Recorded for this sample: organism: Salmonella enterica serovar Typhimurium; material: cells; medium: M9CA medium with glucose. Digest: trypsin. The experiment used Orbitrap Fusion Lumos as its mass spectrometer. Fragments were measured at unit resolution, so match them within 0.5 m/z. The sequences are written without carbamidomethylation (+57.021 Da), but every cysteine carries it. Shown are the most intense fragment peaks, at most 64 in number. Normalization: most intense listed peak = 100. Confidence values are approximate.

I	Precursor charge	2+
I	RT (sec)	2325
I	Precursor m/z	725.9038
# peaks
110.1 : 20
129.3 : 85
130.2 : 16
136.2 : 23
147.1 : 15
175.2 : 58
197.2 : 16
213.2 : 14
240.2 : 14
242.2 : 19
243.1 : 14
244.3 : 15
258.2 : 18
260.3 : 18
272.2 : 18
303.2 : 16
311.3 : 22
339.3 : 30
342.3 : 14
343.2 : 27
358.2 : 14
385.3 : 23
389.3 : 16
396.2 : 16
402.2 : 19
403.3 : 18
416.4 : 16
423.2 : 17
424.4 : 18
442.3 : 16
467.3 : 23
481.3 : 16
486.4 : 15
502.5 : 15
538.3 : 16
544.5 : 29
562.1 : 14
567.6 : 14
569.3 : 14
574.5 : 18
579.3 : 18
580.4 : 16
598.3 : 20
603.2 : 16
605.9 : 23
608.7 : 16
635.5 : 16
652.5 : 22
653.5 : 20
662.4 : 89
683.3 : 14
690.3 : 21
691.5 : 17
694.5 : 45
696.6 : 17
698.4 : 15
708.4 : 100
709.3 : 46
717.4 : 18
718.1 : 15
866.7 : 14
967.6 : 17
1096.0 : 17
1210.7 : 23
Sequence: KLNETYQSALKR
Confidence: 50%
Alternatives: KLNETYQSAIKR (prob. 50%)
Precursor neutral mass: 1449.793 Da
Assignments, assuming the first:
175.2: y(1)+
303.2: y(2)+
416.4: y(3)+
574.5: y(5)+
242.2: b(2)+
339.3: b(3)-NH3+
467.3: b(4)-H2O+
569.3: b(5)-NH3+
136.2: imm. Y